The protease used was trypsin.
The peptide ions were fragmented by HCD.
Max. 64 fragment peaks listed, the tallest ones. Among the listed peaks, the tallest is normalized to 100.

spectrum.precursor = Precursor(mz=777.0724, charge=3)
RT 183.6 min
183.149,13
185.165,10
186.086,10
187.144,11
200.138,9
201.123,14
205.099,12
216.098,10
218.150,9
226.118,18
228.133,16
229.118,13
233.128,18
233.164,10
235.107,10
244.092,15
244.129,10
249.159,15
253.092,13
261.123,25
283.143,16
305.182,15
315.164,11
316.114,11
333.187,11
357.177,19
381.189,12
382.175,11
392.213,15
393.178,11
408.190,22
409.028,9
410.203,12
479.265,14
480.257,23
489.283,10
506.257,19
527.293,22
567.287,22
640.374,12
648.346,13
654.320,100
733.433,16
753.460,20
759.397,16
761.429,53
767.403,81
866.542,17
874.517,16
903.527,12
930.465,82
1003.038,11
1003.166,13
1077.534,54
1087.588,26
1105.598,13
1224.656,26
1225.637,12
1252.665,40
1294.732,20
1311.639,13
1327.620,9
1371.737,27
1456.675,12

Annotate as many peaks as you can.
internal IS: 201.123
internal SF: 235.107
y3: 333.187
internal SFF: 382.175
internal FTSG: 393.178
y4: 480.257
y5: 567.287
b6: 648.346
y6: 654.320
a7: 733.433
b7: 761.429
y7: 767.403
b8: 874.517
y8: 930.465
y9: 1077.534
b11-H2O: 1087.588
b11: 1105.598
b12: 1252.665
y11: 1311.639

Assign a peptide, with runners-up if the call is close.
VRFTSGLLGSSFFYISSFSAR [0.99]

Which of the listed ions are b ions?
b6, b7, b8, b11 and b12.

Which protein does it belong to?
Glutamate synthase [NADPH] large chain (gltB, Q8KFC6), residues 182 to 202.

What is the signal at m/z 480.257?
What appears at m/z 480.257 is y4, namely the last 4 residues (FSAR), charge 1+.